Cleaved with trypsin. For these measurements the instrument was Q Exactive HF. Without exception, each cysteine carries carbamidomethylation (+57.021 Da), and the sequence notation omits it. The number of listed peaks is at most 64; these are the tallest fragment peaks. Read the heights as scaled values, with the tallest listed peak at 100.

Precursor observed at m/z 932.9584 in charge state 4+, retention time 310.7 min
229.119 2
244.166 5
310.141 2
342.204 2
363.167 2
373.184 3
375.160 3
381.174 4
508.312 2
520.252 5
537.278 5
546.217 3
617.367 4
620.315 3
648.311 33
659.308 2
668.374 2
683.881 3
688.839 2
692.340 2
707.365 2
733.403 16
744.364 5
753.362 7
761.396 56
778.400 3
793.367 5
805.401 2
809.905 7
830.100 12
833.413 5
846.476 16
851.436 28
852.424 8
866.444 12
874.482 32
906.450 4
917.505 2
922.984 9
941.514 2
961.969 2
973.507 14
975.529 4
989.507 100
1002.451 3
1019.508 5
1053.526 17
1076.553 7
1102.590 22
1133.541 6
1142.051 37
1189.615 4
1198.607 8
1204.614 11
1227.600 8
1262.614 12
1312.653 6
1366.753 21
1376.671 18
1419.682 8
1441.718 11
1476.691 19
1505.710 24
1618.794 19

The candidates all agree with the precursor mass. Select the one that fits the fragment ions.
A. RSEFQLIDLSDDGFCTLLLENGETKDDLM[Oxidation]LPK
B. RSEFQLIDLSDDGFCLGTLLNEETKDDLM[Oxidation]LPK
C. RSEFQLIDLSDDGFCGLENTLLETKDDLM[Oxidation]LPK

RSEFQLIDLSDDGFCTLLLENGETKDDLM[Oxidation]LPK, candidate A.

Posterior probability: 0.99
Labelled peaks:
229.119 → internal ID
244.166 → y2
342.204 → internal LID
373.184 → b3
520.252 → b4
617.367 → y5
620.315 → a5
648.311 → b5
688.839 → y12++
733.403 → a6
744.364 → b6-NH3
753.362 → y13++
761.396 → b6
809.905 → y14++
866.444 → y15++
874.482 → b7
922.984 → y16++
941.514 → y17-CH4SO++
973.507 → y17++
975.529 → y8
989.507 → b8
1053.526 → y18++
1076.553 → y9
1102.590 → b9
1189.615 → b10
1262.614 → y11
1376.671 → y12
1419.682 → b12
1441.718 → b25++
1476.691 → b13
1505.710 → y13
1618.794 → y14